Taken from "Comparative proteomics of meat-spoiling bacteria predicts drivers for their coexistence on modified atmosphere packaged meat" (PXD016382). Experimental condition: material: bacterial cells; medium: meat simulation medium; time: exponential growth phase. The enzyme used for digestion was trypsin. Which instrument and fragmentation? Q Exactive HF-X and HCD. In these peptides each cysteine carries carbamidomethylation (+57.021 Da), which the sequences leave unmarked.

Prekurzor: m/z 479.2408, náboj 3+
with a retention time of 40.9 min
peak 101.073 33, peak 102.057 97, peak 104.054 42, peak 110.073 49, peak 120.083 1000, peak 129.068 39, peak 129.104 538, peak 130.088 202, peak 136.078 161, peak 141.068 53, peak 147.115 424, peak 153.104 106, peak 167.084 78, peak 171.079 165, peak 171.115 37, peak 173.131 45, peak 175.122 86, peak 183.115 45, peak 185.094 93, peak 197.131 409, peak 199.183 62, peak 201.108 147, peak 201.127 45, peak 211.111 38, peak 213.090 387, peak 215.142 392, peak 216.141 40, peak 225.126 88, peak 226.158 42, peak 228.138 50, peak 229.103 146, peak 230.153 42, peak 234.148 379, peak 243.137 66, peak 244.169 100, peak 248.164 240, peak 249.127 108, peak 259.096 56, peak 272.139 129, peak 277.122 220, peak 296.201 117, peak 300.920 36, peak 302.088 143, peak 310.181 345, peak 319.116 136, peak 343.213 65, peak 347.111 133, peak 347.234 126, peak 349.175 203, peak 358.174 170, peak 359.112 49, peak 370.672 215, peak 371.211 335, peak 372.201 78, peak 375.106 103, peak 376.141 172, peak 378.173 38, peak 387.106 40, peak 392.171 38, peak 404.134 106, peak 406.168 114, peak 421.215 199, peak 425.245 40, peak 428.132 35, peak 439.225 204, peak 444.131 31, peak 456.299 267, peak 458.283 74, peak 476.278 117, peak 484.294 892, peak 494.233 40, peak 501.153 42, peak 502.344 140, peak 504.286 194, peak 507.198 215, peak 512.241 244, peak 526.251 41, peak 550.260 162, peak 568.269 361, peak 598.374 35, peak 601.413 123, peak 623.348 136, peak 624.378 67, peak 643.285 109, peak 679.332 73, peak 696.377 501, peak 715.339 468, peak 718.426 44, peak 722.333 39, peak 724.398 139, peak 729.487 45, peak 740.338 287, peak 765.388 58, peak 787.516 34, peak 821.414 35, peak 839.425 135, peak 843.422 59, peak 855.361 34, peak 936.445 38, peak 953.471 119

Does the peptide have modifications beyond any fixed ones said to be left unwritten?
Yes. Present: deamidation on N10.

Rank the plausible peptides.
  RDVLPDPMYN[+0.9840]SK	99%

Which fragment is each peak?
147.115 (y(1)); 234.148 (y(2)); 349.175 (y(3)); 512.241 (y(4)); 643.285 (y(5)); 740.338 (y(6)); 370.672 (y(6)(2+)); 855.361 (y(7)); 272.139 (b(2)); 371.211 (b(3)); 484.294 (b(4)); 696.377 (b(6)); 129.104 (y(1)-H2O); 130.088 (y(1)-NH3); 494.233 (y(4)-H2O); 722.333 (y(6)-H2O); 343.213 (a(3)); 456.299 (a(4)); 392.171 (int(PMY)); 425.245 (int(DVLP)); 507.198 (int(DPMY)); 104.054 (imm M); 136.078 (imm Y)

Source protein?
Small ribosomal subunit protein uS7 (rpsG, A0A2R7ZTN1, Carnobacterium divergens), residues 10 to 21 (shared; other genes: 2).

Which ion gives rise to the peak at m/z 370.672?
The ion y(6)(2+) gives the peak at m/z 370.672; it corresponds to the last 6 residues (PMYNSK), charge 2+.

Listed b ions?
b2, b3, b4 and b6.

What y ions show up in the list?
y1, y2, y3, y4, y5, y6 and y7.